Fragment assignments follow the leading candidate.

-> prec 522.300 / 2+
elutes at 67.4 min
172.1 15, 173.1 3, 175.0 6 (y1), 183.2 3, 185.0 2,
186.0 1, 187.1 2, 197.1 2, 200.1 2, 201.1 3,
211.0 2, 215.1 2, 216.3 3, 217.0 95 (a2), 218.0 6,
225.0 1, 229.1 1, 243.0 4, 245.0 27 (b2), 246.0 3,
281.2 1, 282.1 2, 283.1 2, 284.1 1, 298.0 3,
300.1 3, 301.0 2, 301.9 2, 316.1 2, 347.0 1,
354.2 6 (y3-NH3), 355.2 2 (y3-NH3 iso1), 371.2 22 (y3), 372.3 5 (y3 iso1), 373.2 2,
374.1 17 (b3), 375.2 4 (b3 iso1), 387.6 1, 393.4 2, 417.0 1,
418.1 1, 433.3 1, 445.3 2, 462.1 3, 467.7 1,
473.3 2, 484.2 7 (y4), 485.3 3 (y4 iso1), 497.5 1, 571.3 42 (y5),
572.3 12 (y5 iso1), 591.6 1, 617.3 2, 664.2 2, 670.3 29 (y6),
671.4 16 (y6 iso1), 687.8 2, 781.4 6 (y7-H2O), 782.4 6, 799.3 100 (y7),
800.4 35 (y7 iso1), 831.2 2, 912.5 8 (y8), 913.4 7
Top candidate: MIEVSIPVR, probability 0.99
Chemical formula: C46H82N12O13S; Monoisotopic mass: 1042.5845 Da; Cleavages seen: 7 of 8; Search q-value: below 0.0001; Protein match: Glutamate dehydrogenase (gluD, D6GU59); Residues: 38-46; Organism: Filifactor alocis; Neutral mass: 1042.585 Da

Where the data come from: Species: Filifactor alocis. Recorded for this sample: material: cells; medium: fastidious anaerobe agar; time: 3 days; extract: tryptic digest (PreOmics iST). Protease: trypsin. Instrument and fragmentation method: Orbitrap Fusion, HCD. Expect fragment mass errors of up to 0.5 m/z.